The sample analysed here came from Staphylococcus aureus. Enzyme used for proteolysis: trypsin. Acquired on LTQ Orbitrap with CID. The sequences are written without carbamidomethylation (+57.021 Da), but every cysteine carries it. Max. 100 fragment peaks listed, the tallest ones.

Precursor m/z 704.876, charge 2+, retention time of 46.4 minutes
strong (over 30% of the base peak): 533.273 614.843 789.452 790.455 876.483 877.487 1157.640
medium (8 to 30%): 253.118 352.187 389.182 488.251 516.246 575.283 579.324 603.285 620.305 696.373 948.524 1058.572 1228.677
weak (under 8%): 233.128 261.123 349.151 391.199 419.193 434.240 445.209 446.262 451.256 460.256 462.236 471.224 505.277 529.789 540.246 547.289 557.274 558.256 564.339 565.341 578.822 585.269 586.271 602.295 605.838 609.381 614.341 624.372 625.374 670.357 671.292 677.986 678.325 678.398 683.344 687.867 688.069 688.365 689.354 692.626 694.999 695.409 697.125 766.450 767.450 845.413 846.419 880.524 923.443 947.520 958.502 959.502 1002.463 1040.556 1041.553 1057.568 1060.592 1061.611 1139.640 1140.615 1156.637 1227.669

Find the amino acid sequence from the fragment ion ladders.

For the precursor at m/z 704.876 in charge state 2+, the neutral mass is 1407.737 Da.

y series (read from the C-terminus; start 19.018, water plus a proton):
y2 253.118: +234.100 = a gap (could be A + Y, or F + S, or H + P, in either order)
y3 352.187: +99.069 = V
y4 451.256: +99.069 = V
y5 564.339: +113.083 = L/I
y7 789.452: +225.113 = a gap (could be P + Q, in either order)
y8 876.483: +87.031 = S
y9 947.520: +71.037 = A
Whole peptide (MH+) minus the last y ion: 461.22 = unidentified residues

b ions: N-terminus first, starting mass one proton (1.007):
b? 349.151: +348.144 = unidentified residues
b? 462.236: +113.085 = L/I
b? 533.273: +71.037 = A
b? 620.305: +87.032 = S
b? 845.413: +225.108 = a gap (could be P + Q, in either order)
b? 958.502: +113.089 = L/I
b? 1057.568: +99.066 = V
b? 1156.637: +99.069 = V
b? 1227.669: +71.032 = A
Subtract the last b ion from the whole peptide (MH+, less water): 163.07 = Y

What the steps support is [gap 348.144]LAS[gap 225.108]LVVAY; they leave the rest open. Any L could be I.

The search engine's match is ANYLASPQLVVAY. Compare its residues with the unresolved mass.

Gap 348.144 -> ANY (348.143)
Gap 225.108 -> PQ (225.111)
Peptide mass: 1407.740 Da (calculated).

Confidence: 99%
Identified fragments: y8 876.483; b5 533.273; y7 789.452; b6 620.305; b5-NH3 516.246; y2 253.118; y3 352.187; b10 1057.568; b4 462.236; b11 1156.637; y9 947.520; b6-H2O 602.295; a5 505.277; b3 349.151; b4-NH3 445.209; y4 451.256; b12 1227.669; y5 564.339; b9 958.502; int. NYL 391.199; b8 845.413; a4 434.240